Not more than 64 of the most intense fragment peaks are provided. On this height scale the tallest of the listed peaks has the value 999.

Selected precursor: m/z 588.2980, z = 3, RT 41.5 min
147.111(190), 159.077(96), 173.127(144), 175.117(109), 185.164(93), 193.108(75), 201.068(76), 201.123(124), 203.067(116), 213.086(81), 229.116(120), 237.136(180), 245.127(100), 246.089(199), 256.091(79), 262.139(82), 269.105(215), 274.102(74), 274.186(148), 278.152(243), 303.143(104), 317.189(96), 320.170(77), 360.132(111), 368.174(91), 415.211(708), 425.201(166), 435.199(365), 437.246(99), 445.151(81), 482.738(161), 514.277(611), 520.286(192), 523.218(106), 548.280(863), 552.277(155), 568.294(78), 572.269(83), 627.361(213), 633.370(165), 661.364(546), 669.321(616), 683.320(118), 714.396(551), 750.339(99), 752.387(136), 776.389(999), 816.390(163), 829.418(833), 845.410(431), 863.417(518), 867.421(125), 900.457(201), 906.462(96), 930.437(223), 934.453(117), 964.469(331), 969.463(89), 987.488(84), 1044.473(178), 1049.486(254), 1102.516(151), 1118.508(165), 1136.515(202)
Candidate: YRDLIDSADSIVHMK
Confidence: 99%
Error: +0.1 ppm | Order not fixed by the main ion series: Y1-R2
Fragment ions: 147.111 y(1); 159.077 int. SA; 173.127 int. SI-CO; 201.123 int. SI; 203.067 int. DS; 229.116 int. DL; 256.091 int. DSA-H2O; 269.105 int. HM; 274.102 int. DSA; 278.152 y(2); 303.143 b(2)-NH3; 320.170 b(2); 368.174 int. VHM; 415.211 y(3); 435.199 b(3); 437.246 int. SIVH; 514.277 y(4); 520.286 a(4); 548.280 b(4); 627.361 y(5); 633.370 a(5); 661.364 b(5); 714.396 y(6); 776.389 b(6); 829.418 y(7); 845.410 b(7)-H2O; 863.417 b(7); 900.457 y(8); 906.462 a(8); 934.453 b(8); 987.488 y(9); 1049.486 b(9); 1102.516 y(10); 1118.508 b(10)-H2O; 1136.515 b(10)

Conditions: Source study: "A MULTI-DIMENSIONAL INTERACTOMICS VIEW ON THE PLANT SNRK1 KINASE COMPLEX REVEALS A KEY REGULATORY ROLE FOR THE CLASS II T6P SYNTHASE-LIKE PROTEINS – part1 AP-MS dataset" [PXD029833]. This sample is of Arabidopsis thaliana origin. Enzyme: trypsin.